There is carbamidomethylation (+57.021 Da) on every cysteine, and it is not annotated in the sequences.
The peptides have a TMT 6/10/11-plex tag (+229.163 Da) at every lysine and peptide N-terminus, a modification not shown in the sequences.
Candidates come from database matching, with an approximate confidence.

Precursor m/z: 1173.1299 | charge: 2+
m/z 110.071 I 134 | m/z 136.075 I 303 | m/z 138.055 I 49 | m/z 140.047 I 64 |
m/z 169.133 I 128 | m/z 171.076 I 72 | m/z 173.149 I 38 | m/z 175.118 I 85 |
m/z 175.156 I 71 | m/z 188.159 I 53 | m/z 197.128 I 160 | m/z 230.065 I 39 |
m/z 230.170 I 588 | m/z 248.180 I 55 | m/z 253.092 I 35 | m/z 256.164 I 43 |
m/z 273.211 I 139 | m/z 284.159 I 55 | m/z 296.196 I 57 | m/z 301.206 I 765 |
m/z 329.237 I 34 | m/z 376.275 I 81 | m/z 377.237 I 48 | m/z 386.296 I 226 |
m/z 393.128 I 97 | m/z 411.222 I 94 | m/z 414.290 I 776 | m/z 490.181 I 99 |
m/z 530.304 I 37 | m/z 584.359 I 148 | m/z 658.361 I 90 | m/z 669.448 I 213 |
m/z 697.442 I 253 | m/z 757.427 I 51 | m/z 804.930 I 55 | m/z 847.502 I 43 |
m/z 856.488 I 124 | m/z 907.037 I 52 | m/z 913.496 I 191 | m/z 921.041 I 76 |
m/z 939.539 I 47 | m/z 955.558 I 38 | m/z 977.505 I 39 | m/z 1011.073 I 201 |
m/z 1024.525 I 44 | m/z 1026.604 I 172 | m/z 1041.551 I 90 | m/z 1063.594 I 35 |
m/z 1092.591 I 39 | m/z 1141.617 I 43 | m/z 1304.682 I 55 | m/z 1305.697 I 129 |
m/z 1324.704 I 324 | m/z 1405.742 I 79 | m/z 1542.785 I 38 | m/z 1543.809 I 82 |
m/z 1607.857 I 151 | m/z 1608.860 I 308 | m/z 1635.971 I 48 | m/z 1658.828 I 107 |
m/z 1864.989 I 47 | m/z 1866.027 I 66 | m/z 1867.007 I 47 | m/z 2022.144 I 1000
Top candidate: YPVVDHTYDAVVVGAGGAGLR, high
PTMs: only the fixed ones
Chemical formula: C103[13C]4H166N27[15N]O31
Theoretical neutral mass: 2344.2378 Da
Cleavages seen: 11 of 20
Organism: Nematostella vectensis
Cleavage: one end was not made by the enzyme
Order not shown by the fragments: Y1-D5, G14-A15, G16-L20
Peak annotations: whole tag 230.170; immonium Y 136.075; y12 1026.604; immonium H 110.071; y10 856.488; b7 1041.551; y8 658.361; y1 175.118; y15 1405.742; y14 1304.682; y9 757.427; y13 1141.617; y11 955.558; y16 1542.785; y6 530.304

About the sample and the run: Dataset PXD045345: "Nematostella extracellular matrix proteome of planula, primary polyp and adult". Sampled organism(s): Nematostella vectensis. The sample: material: decellularized mesoglea (extracellular matrix). Digestion was done with trypsin. The experiment used Q Exactive as its mass spectrometer.